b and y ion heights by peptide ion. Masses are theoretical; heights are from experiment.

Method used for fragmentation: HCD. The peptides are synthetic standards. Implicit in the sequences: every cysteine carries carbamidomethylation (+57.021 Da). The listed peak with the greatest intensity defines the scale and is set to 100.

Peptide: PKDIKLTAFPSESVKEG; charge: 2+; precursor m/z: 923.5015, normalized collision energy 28
832.405|100 y8,
1014.598|83 b9,
885.985|75 b16^2,
333.177|67 y3,
1151.558|58 y11,
341.182|50 b3,
695.445|50 b6,
1264.642|50 y12,
454.266|42 b4,
979.473|42 y9,
1392.737|42 y13,
226.155|33 b2,
582.361|33 b5,
867.530|33 b8,
1050.510|33 y10,
1513.826|33 b14,
707.882|25 b13^2,
757.417|25 b14^2,
796.493|25 b7,
821.464|25 b15^2,
1620.848|25 y15,
519.277|17 y5,
874.975|17 y16^2,
1327.726|17 b12,
1414.758|17 b13,
1505.821|17 y14,
432.245|8 y4,
753.414|8 y14^2

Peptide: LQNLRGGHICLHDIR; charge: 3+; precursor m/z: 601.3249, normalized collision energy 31
288.203|100 y2,
757.886|79 b13^2,
780.912|24 y13^2,
813.404|24 y6,
438.744|23 b8^2,
876.480|20 b8,
575.301|16 b10^2,
540.289|12 y4,
653.373|11 y5,
463.747|10 y7^2,
844.942|10 y14^2,
495.286|9 b9^2,
175.119|8 y1,
242.150|7 b2,
407.205|6 y6^2,
926.488|6 y7,
631.843|5 b11^2,
700.372|5 b12^2,
989.564|5 b9,
403.230|4 y3,
739.421|4 b7,
723.891|3 y12^2,
1262.679|3 b11,
270.648|2 y4^2,
667.349|2 y11^2,
356.193|1 b3,
589.298|1 y10^2,
625.378|1 b5,
1149.595|1 b10

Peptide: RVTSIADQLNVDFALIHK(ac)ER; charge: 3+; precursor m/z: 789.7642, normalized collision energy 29
871.463|100 b8,
611.326|97 y4,
1170.627|69 y9,
724.410|58 y5,
837.494|56 y6,
743.405|55 b7,
908.531|47 y7,
984.547|44 b9,
628.378|43 b6,
1055.600|39 y8,
306.167|34 y4^2,
474.267|34 y3,
599.333|31 b11^2,
1098.590|28 b10,
528.303|18 y8^2,
436.235|17 b8^2,
492.777|16 b9^2,
557.341|15 b5,
454.769|14 y7^2,
1312.686|14 b12,
175.119|13 y1,
372.206|13 b7^2,
1383.738|12 y11,
549.799|11 b10^2,
304.162|10 y2,
357.224|10 b3

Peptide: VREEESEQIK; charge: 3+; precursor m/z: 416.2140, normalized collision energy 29
604.330|100 y5,
514.262|94 b4,
147.113|40 y1,
517.298|40 y4,
643.305|32 b5,
388.255|27 y3,
574.283|27 y9^2,
260.197|22 y2,
256.177|21 b2,
385.219|11 b3

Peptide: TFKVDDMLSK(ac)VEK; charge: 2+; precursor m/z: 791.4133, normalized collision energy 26
667.355|100 y11^2,
1106.540|77 y9,
1205.608|72 y10,
476.287|29 b4,
991.513|20 y8,
1333.703|18 y11,
876.486|17 y7,
377.218|15 b3,
249.123|14 b2,
706.341|13 b6,
740.889|13 y12^2,
745.445|13 y6,
632.361|11 y5,
591.314|6 b5,
950.465|6 b8,
147.113|5 y1,
375.224|5 y3,
276.155|4 y2,
1207.603|4 b10,
1306.671|4 b11

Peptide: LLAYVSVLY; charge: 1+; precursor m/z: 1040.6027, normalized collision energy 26
746.445|100 b7,
560.344|87 b5,
647.376|81 b6,
859.529|47 b8,
461.276|43 b4,
298.213|30 b3,
227.175|17 b2,
295.165|15 y2